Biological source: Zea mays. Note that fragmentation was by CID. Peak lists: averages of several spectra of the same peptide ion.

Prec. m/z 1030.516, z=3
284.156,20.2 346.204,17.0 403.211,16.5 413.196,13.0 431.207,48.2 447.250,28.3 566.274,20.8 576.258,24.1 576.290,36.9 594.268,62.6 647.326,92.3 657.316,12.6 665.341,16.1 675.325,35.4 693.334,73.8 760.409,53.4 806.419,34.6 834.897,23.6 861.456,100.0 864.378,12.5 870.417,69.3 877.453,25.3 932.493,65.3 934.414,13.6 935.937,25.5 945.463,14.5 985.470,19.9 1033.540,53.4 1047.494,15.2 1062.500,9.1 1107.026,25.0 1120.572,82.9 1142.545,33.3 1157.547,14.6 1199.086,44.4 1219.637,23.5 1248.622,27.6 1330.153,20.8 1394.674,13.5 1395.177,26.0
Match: STIEYVIADAHPELEAMVSTATLAETAQK
Confidence: 0.99
Next best: none
Calculated monoisotopic mass: 3088.5274 Da
Share of listed intensity explained: 94%
Order taken from the database: S1-I3, D9-H11, P12-E15, A27-K29
Annotated peaks: y3 346.204, y4 447.250, y5 576.290, y6 647.326, y7 760.409, y8 861.456, y9 932.493, y10 1033.540, y11 1120.572, y12 1219.637, y18²⁺ 945.463, y21²⁺ 1107.026, y22²⁺ 1142.545, y23²⁺ 1199.086, y24²⁺ 1248.622, y25²⁺ 1330.153, y26²⁺ 1394.674, b4 431.207, b5 594.268, b6 693.334, b7 806.419, b8 877.453, b15²⁺ 834.897, b16²⁺ 870.417, b17²⁺ 935.937, b18²⁺ 985.470, b3-H2O 284.156, b4-H2O 413.196, b5-H2O 576.258, b6-H2O 675.325, a4 403.211, a5 566.274, a6 665.341, y26²⁺ 13C 1395.177